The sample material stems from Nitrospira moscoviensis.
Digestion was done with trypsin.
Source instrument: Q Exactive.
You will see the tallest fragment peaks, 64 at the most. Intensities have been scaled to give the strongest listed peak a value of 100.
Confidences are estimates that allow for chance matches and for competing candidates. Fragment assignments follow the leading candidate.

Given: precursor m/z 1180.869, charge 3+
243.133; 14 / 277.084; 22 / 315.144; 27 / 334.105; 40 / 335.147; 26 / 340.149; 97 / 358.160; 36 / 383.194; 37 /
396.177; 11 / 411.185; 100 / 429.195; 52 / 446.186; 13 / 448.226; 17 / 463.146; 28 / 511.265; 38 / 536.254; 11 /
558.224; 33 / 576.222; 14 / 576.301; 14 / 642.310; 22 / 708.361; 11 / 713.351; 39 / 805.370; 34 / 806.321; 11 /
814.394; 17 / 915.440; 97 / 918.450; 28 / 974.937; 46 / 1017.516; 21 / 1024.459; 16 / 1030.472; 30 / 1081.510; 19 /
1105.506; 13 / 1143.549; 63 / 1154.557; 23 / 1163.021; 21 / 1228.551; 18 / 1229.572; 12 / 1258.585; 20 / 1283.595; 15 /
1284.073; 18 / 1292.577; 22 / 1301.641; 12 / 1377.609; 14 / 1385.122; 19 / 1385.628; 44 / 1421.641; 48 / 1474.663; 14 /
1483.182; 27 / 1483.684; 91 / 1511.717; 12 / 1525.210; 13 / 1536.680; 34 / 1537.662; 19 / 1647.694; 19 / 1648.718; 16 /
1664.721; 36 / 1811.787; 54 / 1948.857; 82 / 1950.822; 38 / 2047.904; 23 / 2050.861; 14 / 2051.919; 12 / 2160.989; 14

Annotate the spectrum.
* 335.147 = y2 +C[Carbamidomethyl]R
* 448.226 = y3 +I
* 576.301 = y4 +Q
* 713.351 = y5 +H
* 814.394 = y6 +T
* 915.440 = y7 +T
* 1030.472 = y8 +D
* 1143.549 = y9 +L
* 1258.585 = y10 +D
* 1421.641 = y11 +Y
* 1536.680 = y12 +D
* 1664.721 = y13 +Q
* 1811.787 = y14 +F
* 1948.857 = y15 +H
* 974.937 = y15²⁺
* 2047.904 = y16 +V
* 1024.459 = y16²⁺
* 2160.989 = y17 +L
* 1385.122 = y21²⁺
* 243.133 = b2 +EI
* 358.160 = b3 +D
* 429.195 = b4 +A
* 576.222 = b5 +M[Oxidation]
* 1483.182 = b24²⁺
* 1647.694 = y13-NH3
* 1283.595 = y20-NH3²⁺
* 340.149 = b3-H2O
* 411.185 = b4-H2O
* 558.224 = b5-H2O
* 1474.663 = b24-NH3²⁺
* 315.144 = int. WQ
* 334.105 = int. DAM[Oxidation]
* 446.186 = int. WQM
* 511.265 = int. PVWQ
* 536.254 = int. QMYL
* 805.370 = int. PVWQMY
* 1385.628 = y21²⁺+i
* 1483.684 = b24²⁺+i

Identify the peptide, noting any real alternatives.
EIDAM[Oxidation]PVWQMYLVHFQDYDLDTTHQIC[Carbamidomethyl]R, probability 99%

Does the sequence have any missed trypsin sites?
Count: 0.

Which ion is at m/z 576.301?
The ion y4 accounts for m/z 576.301: the last 4 residues (QICR), charge 1+.

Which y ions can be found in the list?
y2, y3, y4, y5, y6, y7, y8, y9, y10, y11, y12, y13, y14, y15, y16, y17 and y21.

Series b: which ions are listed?
b2, b3, b4, b5 and b24.